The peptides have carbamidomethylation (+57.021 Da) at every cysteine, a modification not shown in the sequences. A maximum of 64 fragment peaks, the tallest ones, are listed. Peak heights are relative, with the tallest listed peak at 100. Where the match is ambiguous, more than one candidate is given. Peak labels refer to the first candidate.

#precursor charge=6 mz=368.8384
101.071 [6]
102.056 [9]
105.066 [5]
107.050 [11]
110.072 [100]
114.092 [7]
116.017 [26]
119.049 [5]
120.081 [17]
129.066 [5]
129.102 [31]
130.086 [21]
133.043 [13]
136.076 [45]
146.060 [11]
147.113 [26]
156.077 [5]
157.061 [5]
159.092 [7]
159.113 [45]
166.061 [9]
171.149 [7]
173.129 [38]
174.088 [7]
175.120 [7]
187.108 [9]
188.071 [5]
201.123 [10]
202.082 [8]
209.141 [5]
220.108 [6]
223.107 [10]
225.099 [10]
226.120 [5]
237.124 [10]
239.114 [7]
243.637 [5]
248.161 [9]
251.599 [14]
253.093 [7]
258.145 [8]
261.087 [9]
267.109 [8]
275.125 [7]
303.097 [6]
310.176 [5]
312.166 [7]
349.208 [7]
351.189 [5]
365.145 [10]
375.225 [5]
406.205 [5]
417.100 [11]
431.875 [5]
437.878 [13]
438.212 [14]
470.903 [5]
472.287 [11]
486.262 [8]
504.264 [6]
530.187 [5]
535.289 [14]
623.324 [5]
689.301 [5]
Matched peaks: 102.056 -> immonium E, 110.072 -> immonium H, 129.102 -> y1-H2O, 130.086 -> y1-NH3, 133.043 -> immonium C(cam), 136.076 -> immonium Y, 147.113 -> y1, 174.088 -> a2, 202.082 -> b2, 243.637 -> y4 2+, 248.161 -> y2, 312.166 -> y5 2+, 349.208 -> y3, 365.145 -> b3, 437.878 -> y11 3+, 438.212 -> y7 2+, 470.903 -> y12 3+, 486.262 -> y4, 623.324 -> y5
Interpretation: NSYSCSVVHEGLHN[+0.9840]HHTTK, 95%
Modifications: deamidation on N14
Molecular formula: C92H138N30O32S
Monoisotopic mass: 2206.9814 Da
Share of listed intensity explained: 44%
Backbone bonds with an ion: 10 of 18
Residues whose order the peaks leave open: N1-S2, S4-V7, H9-L12, H13-N14

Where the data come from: Proteolysis was carried out with trypsin. Run on Q Exactive HF, fragmented with HCD.